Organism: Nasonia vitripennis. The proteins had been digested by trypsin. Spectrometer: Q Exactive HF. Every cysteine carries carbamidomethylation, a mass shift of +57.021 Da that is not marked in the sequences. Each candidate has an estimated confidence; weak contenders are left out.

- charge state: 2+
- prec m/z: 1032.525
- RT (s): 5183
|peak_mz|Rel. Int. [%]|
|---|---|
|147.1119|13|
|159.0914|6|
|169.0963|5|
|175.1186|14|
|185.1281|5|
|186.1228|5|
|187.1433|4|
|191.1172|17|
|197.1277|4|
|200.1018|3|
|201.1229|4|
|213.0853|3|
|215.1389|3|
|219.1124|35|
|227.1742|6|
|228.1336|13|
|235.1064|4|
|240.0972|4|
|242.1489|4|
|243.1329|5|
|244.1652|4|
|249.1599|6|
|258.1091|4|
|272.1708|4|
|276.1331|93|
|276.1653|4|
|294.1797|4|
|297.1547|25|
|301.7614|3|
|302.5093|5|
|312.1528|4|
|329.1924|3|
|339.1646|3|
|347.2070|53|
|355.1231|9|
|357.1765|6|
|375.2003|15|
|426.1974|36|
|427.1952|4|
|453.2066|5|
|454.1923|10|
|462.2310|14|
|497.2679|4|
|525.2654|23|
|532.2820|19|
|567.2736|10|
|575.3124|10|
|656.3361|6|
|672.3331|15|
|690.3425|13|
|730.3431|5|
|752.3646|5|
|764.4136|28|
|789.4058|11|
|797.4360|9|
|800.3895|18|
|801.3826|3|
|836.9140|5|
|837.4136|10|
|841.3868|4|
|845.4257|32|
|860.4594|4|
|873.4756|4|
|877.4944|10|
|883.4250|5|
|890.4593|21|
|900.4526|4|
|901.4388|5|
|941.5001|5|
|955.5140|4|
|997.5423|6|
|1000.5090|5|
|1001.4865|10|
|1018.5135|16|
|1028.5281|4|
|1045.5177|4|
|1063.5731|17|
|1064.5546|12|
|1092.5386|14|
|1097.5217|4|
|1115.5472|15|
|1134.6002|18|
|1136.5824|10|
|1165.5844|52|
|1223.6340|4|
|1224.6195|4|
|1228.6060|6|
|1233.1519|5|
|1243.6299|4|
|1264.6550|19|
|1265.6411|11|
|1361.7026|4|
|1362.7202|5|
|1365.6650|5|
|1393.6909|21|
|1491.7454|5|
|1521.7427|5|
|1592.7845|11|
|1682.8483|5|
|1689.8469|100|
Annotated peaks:
1689.8469	y(14)
276.1331	b(3)
347.2070	a(4)
1165.5844	y(9)
426.1974	int. PAQE
219.1124	b(2)
845.4257	y(14)²⁺
297.1547	int. PAQ
525.2654	int. PAQEV
1393.6909	y(11)
890.4593	y(7)
1264.6550	y(10)
800.3895	b(8)
191.1172	a(2)
1018.5135	y(8)
375.2003	b(4)
672.3331	y(5)-H2O
462.2310	y(3)
690.3425	y(5)
147.1119	y(1)
1592.7845	y(13)
789.4058	y(6)
575.3124	y(4)
1001.4865	y(8)-NH3
159.0914	immonium W
357.1765	int. QEV
1521.7427	y(12)
752.3646	y(12)-H2O²⁺
169.0963	int. PA
1000.5090	y(8)-H2O
836.9140	y(14)-NH3²⁺
197.1277	int. VP
1028.5281	b(10)-H2O
201.1229	int. TV
258.1091	int. QE
240.0972	int. QE-H2O
200.1018	int. AQ
339.1646	int. QEV-H2O
Likeliest peptide: AFGVPAQEVFQTVDLWEK
Reliability: 0.99
Close rivals: none found
Modifications: none | Calculated mass: 2063.0364 Da | Intensity explained: 63% | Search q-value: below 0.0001 | Protein match: Transgelin (100123559, A0A7M7G979) | Order taken from the database: A1-F2, W16-E17